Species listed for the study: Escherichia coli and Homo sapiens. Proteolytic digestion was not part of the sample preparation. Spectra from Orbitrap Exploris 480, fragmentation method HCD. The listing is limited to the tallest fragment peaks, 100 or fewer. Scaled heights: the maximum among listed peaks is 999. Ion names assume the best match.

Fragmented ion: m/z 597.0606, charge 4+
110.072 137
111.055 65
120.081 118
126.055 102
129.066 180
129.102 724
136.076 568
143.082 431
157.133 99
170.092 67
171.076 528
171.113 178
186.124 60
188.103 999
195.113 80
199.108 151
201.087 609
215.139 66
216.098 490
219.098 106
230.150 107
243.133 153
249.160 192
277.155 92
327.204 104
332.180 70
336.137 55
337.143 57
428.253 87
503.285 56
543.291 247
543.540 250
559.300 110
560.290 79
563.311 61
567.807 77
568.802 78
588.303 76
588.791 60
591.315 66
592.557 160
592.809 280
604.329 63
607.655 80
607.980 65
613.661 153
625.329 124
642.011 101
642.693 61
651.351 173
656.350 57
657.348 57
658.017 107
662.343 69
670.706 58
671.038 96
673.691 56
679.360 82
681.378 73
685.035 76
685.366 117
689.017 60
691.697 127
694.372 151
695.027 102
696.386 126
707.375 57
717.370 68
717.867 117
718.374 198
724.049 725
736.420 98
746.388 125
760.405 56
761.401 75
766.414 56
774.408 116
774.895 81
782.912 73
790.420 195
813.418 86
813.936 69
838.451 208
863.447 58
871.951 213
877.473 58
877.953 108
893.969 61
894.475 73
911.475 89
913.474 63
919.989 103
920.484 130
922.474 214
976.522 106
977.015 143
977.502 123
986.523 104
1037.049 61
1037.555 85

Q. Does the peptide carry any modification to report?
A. No reportable modification.

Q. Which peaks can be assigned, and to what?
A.
mz,ion
219.10,y2
332.18,y3
736.42,y6
922.47,y8
696.39,y13 2+
790.42,y15 2+
871.95,y16 2+
986.52,y18 2+
658.02,y18 3+
1037.05,y19 2+
691.70,y19 3+
724.05,y20 3+
543.29,y20 4+
216.10,b2
588.30,b17 3+
685.37,b19 3+
201.09,y2-H2O
863.45,y16-NH3 2+
913.47,y17-H2O 2+
977.50,y18-H2O 2+
625.33,b6-H2O
188.10,a2
592.56,parent-H2O 4+
592.81,parent-NH3 4+
327.20,int PTK
428.25,int TPTK
591.32,int PTKTY
136.08,Imm-Y
543.54,y20 4+ 13C
1037.56,y19 2+ 13C

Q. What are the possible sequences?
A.
- NTPTKTYGMGKGRAADLKYIEA (almost certain, 99%)